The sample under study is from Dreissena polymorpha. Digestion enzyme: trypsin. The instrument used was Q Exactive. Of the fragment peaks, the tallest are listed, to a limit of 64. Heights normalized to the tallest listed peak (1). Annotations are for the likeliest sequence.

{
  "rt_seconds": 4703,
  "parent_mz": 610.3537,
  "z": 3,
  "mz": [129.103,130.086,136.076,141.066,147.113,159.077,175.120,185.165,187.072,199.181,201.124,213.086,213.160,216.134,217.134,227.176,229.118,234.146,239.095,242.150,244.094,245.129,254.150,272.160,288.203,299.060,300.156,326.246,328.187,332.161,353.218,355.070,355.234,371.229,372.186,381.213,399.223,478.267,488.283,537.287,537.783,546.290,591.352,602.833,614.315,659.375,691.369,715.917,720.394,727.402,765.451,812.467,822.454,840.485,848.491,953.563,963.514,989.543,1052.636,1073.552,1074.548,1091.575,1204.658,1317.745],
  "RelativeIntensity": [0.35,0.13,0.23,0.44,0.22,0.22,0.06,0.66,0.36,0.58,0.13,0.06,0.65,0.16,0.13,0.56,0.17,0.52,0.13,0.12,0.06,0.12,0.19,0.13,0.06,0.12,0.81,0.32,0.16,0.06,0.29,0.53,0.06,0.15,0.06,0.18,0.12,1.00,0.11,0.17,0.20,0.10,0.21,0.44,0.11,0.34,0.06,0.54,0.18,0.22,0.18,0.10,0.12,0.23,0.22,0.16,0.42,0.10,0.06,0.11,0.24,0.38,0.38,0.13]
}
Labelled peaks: 147.11 = y1; 234.15 = y2; 381.21 = y3; 478.27 = y4; 591.35 = y5; 720.39 = y6; 848.49 = y7; 963.51 = y8; 1091.58 = y9; 546.29 = y9^2; 1204.66 = y10; 602.83 = y10^2; 1317.75 = y11; 659.38 = y11^2; 715.92 = y12^2; 765.45 = y13^2; 187.07 = b2; 300.16 = b3; 399.22 = b4; 129.10 = y1-H2O; 130.09 = y1-NH3; 216.13 = y2-H2O; 1074.55 = y9-NH3; 537.29 = y9-H2O^2; 537.78 = y9-NH3^2; 159.08 = a2; 272.16 = a3; 371.23 = a4; 185.17 = int LV-CO; 199.18 = int LL-CO; 201.12 = int DL-CO; 213.16 = int LV; 217.13 = int PF-CO; 227.18 = int LL; 229.12 = int DL; 242.15 = int LQ; 244.09 = int QD; 245.13 = int PF; 326.25 = int LVL; 328.19 = int DLV; 332.16 = int PFS; 355.23 = int LLQ; 372.19 = int QDK
Rank 1: ADLVLLLQDKELPFSK [99%]
Modified residues: none; Elemental formula: C85H141N19O25; Precursor error: +2.6 ppm; Matched intensity: 78%; Bond coverage: 14 of 15; Neutral mass: 1828.039 Da